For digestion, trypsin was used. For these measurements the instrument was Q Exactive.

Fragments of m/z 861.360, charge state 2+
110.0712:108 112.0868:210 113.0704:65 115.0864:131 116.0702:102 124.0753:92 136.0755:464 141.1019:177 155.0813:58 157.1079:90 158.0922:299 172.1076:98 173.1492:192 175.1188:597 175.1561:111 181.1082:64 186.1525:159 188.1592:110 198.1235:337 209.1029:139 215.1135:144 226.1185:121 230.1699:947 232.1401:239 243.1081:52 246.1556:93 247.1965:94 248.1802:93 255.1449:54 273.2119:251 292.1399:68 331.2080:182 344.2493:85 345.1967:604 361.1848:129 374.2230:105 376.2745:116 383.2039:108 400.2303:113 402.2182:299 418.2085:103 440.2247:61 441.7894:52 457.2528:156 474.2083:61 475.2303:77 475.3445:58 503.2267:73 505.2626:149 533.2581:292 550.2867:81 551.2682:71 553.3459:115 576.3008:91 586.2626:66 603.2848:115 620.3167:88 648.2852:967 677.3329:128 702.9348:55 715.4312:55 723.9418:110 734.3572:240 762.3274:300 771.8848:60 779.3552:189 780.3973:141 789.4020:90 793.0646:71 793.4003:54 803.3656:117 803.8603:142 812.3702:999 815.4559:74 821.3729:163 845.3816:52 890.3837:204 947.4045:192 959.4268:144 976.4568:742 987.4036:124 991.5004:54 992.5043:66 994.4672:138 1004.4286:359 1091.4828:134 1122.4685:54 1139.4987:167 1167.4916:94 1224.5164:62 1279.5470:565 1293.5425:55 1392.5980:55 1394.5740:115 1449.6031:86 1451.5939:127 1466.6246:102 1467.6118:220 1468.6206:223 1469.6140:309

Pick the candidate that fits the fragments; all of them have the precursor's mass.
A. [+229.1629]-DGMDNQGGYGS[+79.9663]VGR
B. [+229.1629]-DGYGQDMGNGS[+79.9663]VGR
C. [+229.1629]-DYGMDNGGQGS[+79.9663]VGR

[+229.1629]-DGMDNQGGYGS[+79.9663]VGR, option A. Matches (b and y ions) = 13 for A, 7 for B and 6 for C.

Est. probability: 99%
Fragment matches: 175.1188 = y1 +R; 232.1401 = y2 +G; 331.2080 = y3 +V; 345.1967 = b1 +[+229.1629]-D; 402.2182 = b2 +G; 533.2581 = b3 +M; 648.2852 = b4 +D; 762.3274 = b5 +N; 890.3837 = b6 +Q; 947.4045 = b7 +G; 1004.4286 = b8 +G; 1167.4916 = b9 +Y; 1224.5164 = b10 +G; 157.1079 = y1-H2O; 158.0922 = y1-NH3; 215.1135 = y2-NH3; 400.2303 = y4-H3PO4; 457.2528 = y5-H3PO4; 620.3167 = y6-H3PO4; 677.3329 = y7-H3PO4; 734.3572 = y8-H3PO4; 976.4568 = y10-H3PO4; 1091.4828 = y11-H3PO4; 1279.5470 = y13-H3PO4; 987.4036 = b8-NH3; 1293.5425 = b11-H3PO4; 1392.5980 = b12-H3PO4; 374.2230 = a2; 505.2626 = a3; 1139.4987 = a9; 812.3702 = precursor-H3PO4++; 243.1081 = int(NQ); 112.0868 = R-NH3 immonium; 136.0755 = Y immonium; 230.1699 = tag ion